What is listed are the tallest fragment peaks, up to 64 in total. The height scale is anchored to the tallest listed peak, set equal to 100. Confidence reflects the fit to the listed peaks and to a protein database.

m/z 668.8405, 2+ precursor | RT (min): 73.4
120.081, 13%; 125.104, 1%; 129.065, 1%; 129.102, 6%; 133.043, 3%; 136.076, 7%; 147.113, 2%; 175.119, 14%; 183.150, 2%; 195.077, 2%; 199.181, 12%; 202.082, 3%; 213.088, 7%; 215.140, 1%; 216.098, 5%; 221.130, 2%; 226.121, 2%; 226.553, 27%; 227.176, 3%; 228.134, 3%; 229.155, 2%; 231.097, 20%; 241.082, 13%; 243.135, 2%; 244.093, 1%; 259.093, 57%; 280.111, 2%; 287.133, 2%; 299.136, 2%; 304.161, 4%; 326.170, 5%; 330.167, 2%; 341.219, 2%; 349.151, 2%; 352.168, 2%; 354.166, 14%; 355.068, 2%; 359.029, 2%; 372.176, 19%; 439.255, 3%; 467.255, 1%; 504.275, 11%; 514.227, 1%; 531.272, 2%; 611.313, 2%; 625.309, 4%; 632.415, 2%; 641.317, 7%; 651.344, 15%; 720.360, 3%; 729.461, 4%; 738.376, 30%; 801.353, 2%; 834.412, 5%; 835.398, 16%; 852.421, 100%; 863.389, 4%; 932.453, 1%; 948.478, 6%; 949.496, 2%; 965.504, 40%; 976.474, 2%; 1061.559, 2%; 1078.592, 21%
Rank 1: EELINSFSLER (0.99)
Elemental formula: C58H93N15O21
Mass error: -0.4 ppm
Backbone bonds with an ion: 8 of 10
Source protein: Glutamate--tRNA ligase (gltX, A0ABX5QQB2)
Matched peaks: [(175.12, "y1"), (304.16, "y2"), (504.28, "y4"), (651.34, "y5"), (738.38, "y6"), (852.42, "y7"), (965.50, "y8"), (1078.59, "y9"), (259.09, "b2"), (372.18, "b3"), (287.13, "y2-NH3"), (720.36, "y6-H2O"), (834.41, "y7-H2O"), (835.40, "y7-NH3"), (948.48, "y8-NH3"), (1061.56, "y9-NH3"), (241.08, "b2-H2O"), (354.17, "b3-H2O"), (467.26, "b4-H2O"), (231.10, "a2"), (199.18, "internal LI-CO"), (202.08, "internal NS"), (215.14, "internal EL-CO"), (227.18, "internal LI"), (228.13, "internal IN"), (243.14, "internal EL"), (330.17, "internal SLE"), (341.22, "internal LIN"), (349.15, "internal NSF"), (120.08, "imm F")]

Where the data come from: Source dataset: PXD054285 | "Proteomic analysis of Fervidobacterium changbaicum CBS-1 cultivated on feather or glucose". The sample comes from Fervidobacterium changbaicum. Conditions of this sample: strain: CBS-1; genome: CP026721. The proteins had been digested by trypsin. Measurements were performed with Orbitrap Exploris 480 as the instrument.